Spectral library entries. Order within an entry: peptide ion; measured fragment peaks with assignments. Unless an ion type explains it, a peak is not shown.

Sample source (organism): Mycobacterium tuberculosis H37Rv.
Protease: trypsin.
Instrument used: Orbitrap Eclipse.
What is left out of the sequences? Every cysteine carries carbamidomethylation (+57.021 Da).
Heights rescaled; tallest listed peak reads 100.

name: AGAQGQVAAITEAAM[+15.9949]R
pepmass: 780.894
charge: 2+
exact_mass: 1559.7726
ions:
  - mz: 129.0662
    intensity: 17
    ion: "b_2"
  - mz: 175.1188
    intensity: 21
    ion: "y_1"
  - mz: 200.1030
    intensity: 24
    ion: "b_3"
  - mz: 257.1241
    intensity: 15
    ion: "int. GAQ"
  - mz: 314.1481
    intensity: 15
    ion: "int. QGQ"
  - mz: 328.1631
    intensity: 13
    ion: "b_4"
  - mz: 385.1817
    intensity: 11
    ion: "b_5"
  - mz: 464.2284
    intensity: 13
    ion: "y_4"
  - mz: 612.3170
    intensity: 17
    ion: "b_7"
  - mz: 630.3210
    intensity: 26
    ion: "y_6-64"
  - mz: 694.3229
    intensity: 27
    ion: "y_6"
  - mz: 743.4047
    intensity: 28
    ion: "y_7-64"
  - mz: 807.4003
    intensity: 23
    ion: "y_7"
  - mz: 814.4434
    intensity: 53
    ion: "y_8-64"
  - mz: 878.4412
    intensity: 42
    ion: "y_8"
  - mz: 885.4824
    intensity: 100
    ion: "y_9-64"
  - mz: 949.4808
    intensity: 77
    ion: "y_9"
  - mz: 984.5490
    intensity: 56
    ion: "y_10-64"
  - mz: 1048.5459
    intensity: 51
    ion: "y_10"
  - mz: 1169.6353
    intensity: 54
    ion: "y_12-64"
  - mz: 1233.6359
    intensity: 29
    ion: "y_12"
How sure: 99%

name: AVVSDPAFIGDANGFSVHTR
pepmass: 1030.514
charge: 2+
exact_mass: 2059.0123
ions:
  - mz: 120.0811
    intensity: 3
    ion: "imm F"
  - mz: 143.1179
    intensity: 22
    ion: "a_2"
  - mz: 169.0972
    intensity: 11
    ion: "int. PA"
  - mz: 171.1127
    intensity: 26
    ion: "b_2"
  - mz: 175.1194
    intensity: 5
    ion: "y_1"
  - mz: 187.1086
    intensity: 4
    ion: "int. VS"
  - mz: 270.1808
    intensity: 12
    ion: "b_3"
  - mz: 276.1678
    intensity: 8
    ion: "y_2"
  - mz: 284.1246
    intensity: 9
    ion: "int. DPA"
  - mz: 302.1356
    intensity: 12
    ion: "int. VSD"
  - mz: 316.1655
    intensity: 23
    ion: "int. PAF"
  - mz: 371.1596
    intensity: 6
    ion: "int. SDPA"
  - mz: 413.2261
    intensity: 17
    ion: "y_3"
  - mz: 429.2506
    intensity: 9
    ion: "int. PAFI"
  - mz: 454.2313
    intensity: 8
    ion: "b_5-18"
  - mz: 472.2359
    intensity: 6
    ion: "b_5"
  - mz: 486.2747
    intensity: 6
    ion: "int. PAFIG"
  - mz: 512.2925
    intensity: 8
    ion: "y_4"
  - mz: 599.3282
    intensity: 10
    ion: "y_5"
  - mz: 601.3021
    intensity: 10
    ion: "int. PAFIGD"
  - mz: 640.3351
    intensity: 5
    ion: "b_7"
  - mz: 710.8624
    intensity: 6
    ion: "y_13^2+"
  - mz: 786.3912
    intensity: 14
    ion: "y_7-17"
  - mz: 794.9001
    intensity: 27
    ion: "y_15^2+"
  - mz: 803.4140
    intensity: 13
    ion: "y_7"
  - mz: 917.4566
    intensity: 14
    ion: "y_8"
  - mz: 988.4971
    intensity: 38
    ion: "y_9"
  - mz: 1103.5167
    intensity: 14
    ion: "y_10"
  - mz: 1143.5198
    intensity: 11
    ion: "y_11-17"
  - mz: 1160.5457
    intensity: 100
    ion: "y_11"
  - mz: 1273.6271
    intensity: 46
    ion: "y_12"
  - mz: 1420.7050
    intensity: 18
    ion: "y_13"
  - mz: 1588.7922
    intensity: 13
    ion: "y_15"
  - mz: 1589.7943
    intensity: 16
    ion: "y_15 13C"
How sure: 99%